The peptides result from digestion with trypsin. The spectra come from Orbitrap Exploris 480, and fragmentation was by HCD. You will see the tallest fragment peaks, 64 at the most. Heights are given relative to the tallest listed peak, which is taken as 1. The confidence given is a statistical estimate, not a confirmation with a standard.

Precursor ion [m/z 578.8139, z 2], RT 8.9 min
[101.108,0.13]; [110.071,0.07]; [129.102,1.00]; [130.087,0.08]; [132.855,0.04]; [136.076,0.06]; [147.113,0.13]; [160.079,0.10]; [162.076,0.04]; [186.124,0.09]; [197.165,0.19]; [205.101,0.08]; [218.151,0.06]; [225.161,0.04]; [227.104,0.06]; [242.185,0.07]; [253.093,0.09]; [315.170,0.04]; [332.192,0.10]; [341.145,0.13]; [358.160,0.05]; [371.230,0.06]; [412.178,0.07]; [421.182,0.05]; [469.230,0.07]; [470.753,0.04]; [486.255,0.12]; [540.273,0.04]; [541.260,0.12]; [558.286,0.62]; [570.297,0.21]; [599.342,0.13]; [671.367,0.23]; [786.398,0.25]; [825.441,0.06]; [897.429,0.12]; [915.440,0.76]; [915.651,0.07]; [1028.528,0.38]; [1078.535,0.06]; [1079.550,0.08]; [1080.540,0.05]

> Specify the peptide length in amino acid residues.
It contains 10 residues.

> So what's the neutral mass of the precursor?
1155.613 Da, i.e. (m/z − 1.00728) × 2.

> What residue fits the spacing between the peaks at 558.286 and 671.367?
That is a gap of 113.081, so it matches leucine or isoleucine (L/I) (residue mass 113.084).

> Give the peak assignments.
147.11,y1 +K
218.15,y2 +A
332.19,y3 +N
558.29,y5 +PE
671.37,y6 +L
786.40,y7 +D
915.44,y8 +E
1028.53,y9 +I
242.19,b2 +KI
371.23,b3 +E
486.26,b4 +D
599.34,b5 +L
825.44,b7 +PE
129.10,y1-H2O
130.09,y1-NH3
315.17,y3-NH3
540.27,y5-H2O
541.26,y5-NH3
897.43,y8-H2O
225.16,b2-NH3
469.23,b4-NH3
101.11,a1
570.30,prec-NH3++
227.10,internal PE
341.15,internal PEN
358.16,internal IED

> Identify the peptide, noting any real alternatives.
* KIEDLPENAK	secure, 99%

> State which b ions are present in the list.
b2, b3, b4, b5 and b7.

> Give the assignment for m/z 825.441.
The ion b7 gives the peak at m/z 825.441; it corresponds to the first 7 residues (KIEDLPE), charge 1+.

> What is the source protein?
Adenylosuccinate synthetase (purA, A0A4P9C7V0), residues 384 to 393.